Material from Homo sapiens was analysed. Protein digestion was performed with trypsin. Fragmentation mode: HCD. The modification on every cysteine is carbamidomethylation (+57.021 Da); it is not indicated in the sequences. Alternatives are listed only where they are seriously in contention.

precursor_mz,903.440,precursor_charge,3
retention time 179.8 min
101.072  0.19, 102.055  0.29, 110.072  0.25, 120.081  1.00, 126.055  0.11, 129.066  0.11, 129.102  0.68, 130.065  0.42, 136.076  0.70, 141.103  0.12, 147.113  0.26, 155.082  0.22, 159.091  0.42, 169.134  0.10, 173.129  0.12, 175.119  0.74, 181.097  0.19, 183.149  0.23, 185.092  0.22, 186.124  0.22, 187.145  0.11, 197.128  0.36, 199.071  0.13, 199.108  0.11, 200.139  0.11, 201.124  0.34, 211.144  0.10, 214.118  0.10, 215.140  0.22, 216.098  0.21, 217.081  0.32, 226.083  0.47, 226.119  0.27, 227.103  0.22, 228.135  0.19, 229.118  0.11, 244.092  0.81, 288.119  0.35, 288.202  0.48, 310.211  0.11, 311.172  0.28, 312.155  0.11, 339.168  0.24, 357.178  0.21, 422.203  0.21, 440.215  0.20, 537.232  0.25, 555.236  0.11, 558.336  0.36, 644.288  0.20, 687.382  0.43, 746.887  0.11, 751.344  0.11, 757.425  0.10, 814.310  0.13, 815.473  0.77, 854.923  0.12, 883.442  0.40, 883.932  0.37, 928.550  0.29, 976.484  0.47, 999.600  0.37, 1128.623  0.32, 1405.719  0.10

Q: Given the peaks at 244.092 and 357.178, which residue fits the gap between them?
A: The gap is 113.086, which matches leucine or isoleucine (L/I), residue mass 113.084.

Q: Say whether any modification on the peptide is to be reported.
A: No, there is none to report.

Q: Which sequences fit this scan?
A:
1) ENITDAIWGSESNYEAIKEGVNIR (prob. 99%)

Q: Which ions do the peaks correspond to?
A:
102.055	a1
136.076	imm Y
159.091	imm W
175.119	y1
186.124	internal VN-CO
187.145	internal IT-CO
197.128	internal IT-H2O
199.071	internal TD-H2O
200.139	internal NI-CO
214.118	internal VN
215.140	internal IT
216.098	a2
217.081	internal TD
226.083	b2-H2O
228.135	internal NI
244.092	b2
288.119	internal TDA
288.202	y2
339.168	b3-H2O
357.178	b3
440.215	b4-H2O
555.236	b5-H2O
558.336	y5
644.288	b6
687.382	y6
746.887	y13 2+
815.473	y7
854.923	y15 2+
883.442	y16 2+
928.550	y8
976.484	y17 2+
999.600	y9
1128.623	y10
1405.719	y12

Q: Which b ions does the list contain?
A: b2, b3 and b6.

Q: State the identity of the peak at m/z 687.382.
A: m/z 687.382 is y6: the last 6 residues (EGVNIR), charge 1+.

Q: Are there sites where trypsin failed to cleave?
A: 1 (after K18).